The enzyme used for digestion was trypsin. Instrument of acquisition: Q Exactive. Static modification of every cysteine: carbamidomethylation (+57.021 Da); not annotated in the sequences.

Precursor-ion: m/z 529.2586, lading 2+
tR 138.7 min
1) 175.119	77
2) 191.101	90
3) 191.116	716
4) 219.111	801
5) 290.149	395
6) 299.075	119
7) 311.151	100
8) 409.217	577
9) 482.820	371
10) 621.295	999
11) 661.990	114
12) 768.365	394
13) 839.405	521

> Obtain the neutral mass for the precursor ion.
The neutral mass is 1056.503 Da, from (m/z − 1.00728) × 2.

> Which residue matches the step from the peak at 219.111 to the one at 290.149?
gap=71.038; residue=alanine (A); residue mass=71.037

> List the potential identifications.
AFAFPDSFR (secure)

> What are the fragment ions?
* 175.12 = y1
* 191.12 = a2
* 219.11 = b2
* 290.15 = b3
* 311.15 = y5(2+)
* 409.22 = y3
* 621.30 = y5
* 768.37 = y6
* 839.41 = y7

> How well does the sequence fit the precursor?
m/z (calc) = 529.2587; error = -0.2 ppm.

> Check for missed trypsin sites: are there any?
No, none.